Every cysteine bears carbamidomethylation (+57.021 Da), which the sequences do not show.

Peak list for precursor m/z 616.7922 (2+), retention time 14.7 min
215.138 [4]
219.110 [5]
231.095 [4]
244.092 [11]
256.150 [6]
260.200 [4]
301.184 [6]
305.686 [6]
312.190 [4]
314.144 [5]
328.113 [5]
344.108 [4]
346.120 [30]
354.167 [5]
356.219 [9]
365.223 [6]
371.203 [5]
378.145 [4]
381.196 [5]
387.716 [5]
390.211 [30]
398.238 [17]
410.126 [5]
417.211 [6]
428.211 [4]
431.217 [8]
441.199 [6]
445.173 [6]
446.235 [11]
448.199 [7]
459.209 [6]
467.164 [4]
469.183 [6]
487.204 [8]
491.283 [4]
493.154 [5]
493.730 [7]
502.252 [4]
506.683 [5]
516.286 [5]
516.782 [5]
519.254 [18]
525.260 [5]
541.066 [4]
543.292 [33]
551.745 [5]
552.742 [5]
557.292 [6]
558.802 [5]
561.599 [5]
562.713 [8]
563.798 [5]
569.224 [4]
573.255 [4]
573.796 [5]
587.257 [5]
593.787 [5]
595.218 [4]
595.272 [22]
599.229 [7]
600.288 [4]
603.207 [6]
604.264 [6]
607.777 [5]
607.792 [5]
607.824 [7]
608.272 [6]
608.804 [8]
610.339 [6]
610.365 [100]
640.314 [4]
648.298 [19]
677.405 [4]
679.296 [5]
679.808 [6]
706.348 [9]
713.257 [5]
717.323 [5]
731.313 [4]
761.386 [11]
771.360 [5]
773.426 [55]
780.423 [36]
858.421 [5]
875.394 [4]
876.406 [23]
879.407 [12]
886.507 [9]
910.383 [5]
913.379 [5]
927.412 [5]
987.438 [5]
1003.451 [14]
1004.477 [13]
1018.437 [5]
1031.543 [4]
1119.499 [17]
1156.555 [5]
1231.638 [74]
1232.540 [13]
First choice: LDQDLEEWGK
Posterior probability: 99%
Mods: none | Chemical formula: C54H81N13O20 | Calculated monoisotopic mass: 1231.5721 Da | Error: -1.8 ppm | Explained intensity: 17% | Source protein: Eisosome protein 1 (EIS1, Q05050) | Position in protein: 515-524 | Species: Saccharomyces cerevisiae | Residues whose order the peaks leave open: W8-K10
Fragment matches: [(390.21, "y3"), (519.25, "y4"), (648.30, "y5"), (761.39, "y6"), (381.20, "y6^2"), (876.41, "y7"), (1004.48, "y8"), (1119.50, "y9"), (987.44, "y8-NH3"), (493.73, "y8-H2O^2"), (551.75, "y9-NH3^2"), (607.79, "p-H2O^2"), (608.27, "p-NH3^2")]

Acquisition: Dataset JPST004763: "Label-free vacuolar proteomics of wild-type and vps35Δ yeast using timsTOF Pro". The sample originates from Saccharomyces cerevisiae. Sample conditions: strain: BY4741; material: isolated vacuoles; genotype: vps35 deletion; time: stationary phase. Digestion protease: trypsin. The mass spectrometer used for acquisition was timsTOF Pro.